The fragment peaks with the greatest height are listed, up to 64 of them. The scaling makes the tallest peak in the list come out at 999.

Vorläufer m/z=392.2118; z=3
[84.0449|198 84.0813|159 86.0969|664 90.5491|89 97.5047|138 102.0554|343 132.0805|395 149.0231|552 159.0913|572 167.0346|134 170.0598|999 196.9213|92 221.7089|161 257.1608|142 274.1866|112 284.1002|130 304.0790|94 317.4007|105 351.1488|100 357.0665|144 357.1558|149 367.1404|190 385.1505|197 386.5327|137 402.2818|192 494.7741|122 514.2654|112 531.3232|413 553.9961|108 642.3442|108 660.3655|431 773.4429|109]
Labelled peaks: y3 +VRK 402.2818, y4 +E 531.3232, y5 +E 660.3655, y6 +L 773.4429, y9++ +GGT 494.7741, y4-H2O++ 257.1608, precursor-NH3+++ 386.5327, imm. E-H2O 84.0449, imm. K-NH3 84.0813, imm. L/I 86.0969, imm. E 102.0554, imm. W 159.0913
Best candidate: WGGTLEEVRK
Posterior probability: 99%
Formula: C52H83N15O16; Precursor mass error: -0.6 ppm; Bonds covered: 5 of 9; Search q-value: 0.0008; Order not shown by the fragments: G2-T4, V8-K10

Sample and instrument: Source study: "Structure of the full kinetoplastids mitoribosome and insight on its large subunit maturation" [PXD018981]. Species listed for the study: Leishmania tarentolae and Trypanosoma cruzi cruzi. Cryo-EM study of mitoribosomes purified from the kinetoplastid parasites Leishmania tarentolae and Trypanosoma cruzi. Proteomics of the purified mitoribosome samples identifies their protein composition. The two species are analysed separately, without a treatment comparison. Protease used: trypsin. These spectra were measured on Q Exactive.